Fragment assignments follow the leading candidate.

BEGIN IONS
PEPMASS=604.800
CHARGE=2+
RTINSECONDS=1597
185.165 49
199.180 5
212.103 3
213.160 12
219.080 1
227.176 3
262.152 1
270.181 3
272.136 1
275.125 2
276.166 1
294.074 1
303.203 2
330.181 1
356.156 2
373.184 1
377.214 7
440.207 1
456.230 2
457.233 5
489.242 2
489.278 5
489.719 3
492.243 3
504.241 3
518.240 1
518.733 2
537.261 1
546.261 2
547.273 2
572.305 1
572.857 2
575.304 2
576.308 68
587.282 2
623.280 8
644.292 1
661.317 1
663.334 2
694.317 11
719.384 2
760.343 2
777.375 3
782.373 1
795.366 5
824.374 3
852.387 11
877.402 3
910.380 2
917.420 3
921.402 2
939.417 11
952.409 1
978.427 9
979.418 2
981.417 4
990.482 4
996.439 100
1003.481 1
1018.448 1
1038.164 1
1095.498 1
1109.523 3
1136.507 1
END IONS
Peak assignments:
* 276.166 = y2
* 377.214 = y3
* 492.243 = y4
* 623.280 = y5
* 694.317 = y6
* 795.366 = y7
* 852.387 = y8
* 939.417 = y9
* 996.439 = y10
* 1109.523 = y11
* 213.160 = b2
* 270.181 = b3
* 921.402 = y9-H2O
* 978.427 = y10-H2O
* 979.418 = y10-NH3
* 489.719 = y10-H2O++
* 546.261 = y11-H2O++
* 185.165 = a2
Peptide matches: {"VIGSGTAMDTTR": "99%"}
Chemical formula: C48H85N15O19S | Monoisotopic mass: 1207.5867 Da | Residues the ladder does not order: T11-R12
Looks chimeric with: LKEEYNPNYNDEGVK, 3+, precursor 604.62. Ions: y3 303.203, y5 547.273, y6 661.317, b5 663.334, b6 777.375, y7 824.374

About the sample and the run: Material from Thermochaetoides thermophila was analysed. Proteolytic enzyme: trypsin. How were the spectra acquired? On Orbitrap Fusion Lumos, using HCD.